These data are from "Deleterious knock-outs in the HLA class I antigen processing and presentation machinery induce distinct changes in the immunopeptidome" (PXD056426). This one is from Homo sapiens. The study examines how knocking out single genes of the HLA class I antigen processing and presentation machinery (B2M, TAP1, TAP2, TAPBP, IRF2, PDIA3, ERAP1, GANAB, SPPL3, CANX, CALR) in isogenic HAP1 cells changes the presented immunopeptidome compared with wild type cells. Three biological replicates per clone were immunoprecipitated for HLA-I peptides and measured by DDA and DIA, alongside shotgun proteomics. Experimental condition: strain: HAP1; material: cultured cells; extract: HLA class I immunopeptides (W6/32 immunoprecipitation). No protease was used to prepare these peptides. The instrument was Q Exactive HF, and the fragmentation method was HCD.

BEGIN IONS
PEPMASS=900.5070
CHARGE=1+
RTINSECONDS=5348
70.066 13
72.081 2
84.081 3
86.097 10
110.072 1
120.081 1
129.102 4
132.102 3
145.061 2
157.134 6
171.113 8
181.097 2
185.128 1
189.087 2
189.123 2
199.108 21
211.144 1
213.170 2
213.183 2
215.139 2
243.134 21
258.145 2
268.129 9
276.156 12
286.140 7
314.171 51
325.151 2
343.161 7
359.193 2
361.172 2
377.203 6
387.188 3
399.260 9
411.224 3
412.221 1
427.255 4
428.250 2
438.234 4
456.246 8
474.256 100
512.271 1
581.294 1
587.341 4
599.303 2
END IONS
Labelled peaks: y1 at 132.102; y2 at 189.123; y3 at 276.156; y4 at 377.203; y5 at 474.256; y6 at 587.341; b2 at 243.134; b3 at 314.171; b4 at 427.255; y2-H2O at 171.113; y3-H2O at 258.145; y4-H2O at 359.193; y5-H2O at 456.246; a2 at 215.139; a4 at 399.260; int SG at 145.061; int AI-CO at 157.134; int PT-H2O at 181.097; int AI at 185.128; int TS at 189.087; int PT at 199.108; int IP at 211.144; int PTS-H2O at 268.129; int PTS at 286.140; int PTSG at 343.161; int EAIP at 411.224; Imm-P at 70.066; Imm-L/I at 86.097
Candidate: LEAIPTSGL [probable, 95%]
Modifications: none; Calculated mass: 899.4964 Da; Explained intensity: 91%; Backbone bonds with an ion: 7 of 8; Source protein: 1-acyl-sn-glycerol-3-phosphate acyltransferase beta (AGPAT2, O15120); Location: 228-236; Neutral mass: 899.500 Da